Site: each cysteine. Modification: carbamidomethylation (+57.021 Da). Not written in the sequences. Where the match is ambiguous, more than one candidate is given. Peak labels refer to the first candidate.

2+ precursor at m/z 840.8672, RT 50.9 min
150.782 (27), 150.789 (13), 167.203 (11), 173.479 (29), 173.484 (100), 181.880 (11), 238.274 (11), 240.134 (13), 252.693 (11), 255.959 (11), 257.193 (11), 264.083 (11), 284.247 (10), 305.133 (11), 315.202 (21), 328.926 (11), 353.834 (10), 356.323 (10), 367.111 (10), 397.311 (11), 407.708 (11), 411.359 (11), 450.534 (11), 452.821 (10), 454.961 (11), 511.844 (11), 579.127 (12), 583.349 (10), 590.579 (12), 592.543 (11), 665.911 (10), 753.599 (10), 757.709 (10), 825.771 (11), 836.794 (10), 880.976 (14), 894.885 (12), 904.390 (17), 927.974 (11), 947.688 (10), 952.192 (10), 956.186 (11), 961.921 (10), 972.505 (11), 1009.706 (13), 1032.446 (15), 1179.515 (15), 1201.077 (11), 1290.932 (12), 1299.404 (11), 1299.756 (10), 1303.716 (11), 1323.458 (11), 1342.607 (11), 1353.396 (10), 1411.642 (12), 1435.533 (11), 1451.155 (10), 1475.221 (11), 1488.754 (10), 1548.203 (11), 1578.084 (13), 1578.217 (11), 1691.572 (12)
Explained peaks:
b3-H2O	240.134
y3	315.202
y8	904.390
y9	1032.446
y10	1179.515
Proposed peptide: ASVDEFQEEDDTPAK
Assignment confidence: high, 90%
Next best: -
Mods: none; Calculated mass: 1679.7162 Da; Error: +2.1 ppm; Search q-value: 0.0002; From protein: EF-hand domain-containing protein (CHLRE_16g650750v5, A0A2K3CSU1); Protein positions: 48-62; Organism: Chlamydomonas reinhardtii; Precursor neutral mass: 1679.720 Da; Order taken from the database: A1-E5, E8-T12, P13-K15

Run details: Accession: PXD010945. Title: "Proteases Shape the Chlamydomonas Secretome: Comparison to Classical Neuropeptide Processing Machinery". Sample species: Chlamydomonas reinhardtii. Conditions of this sample: material: soluble secretome of mating gametes; extract: SDS-PAGE gel slice, tryptic digest. Digestion: trypsin. Tandem mass spectra were obtained on Orbitrap Fusion by means of HCD fragmentation.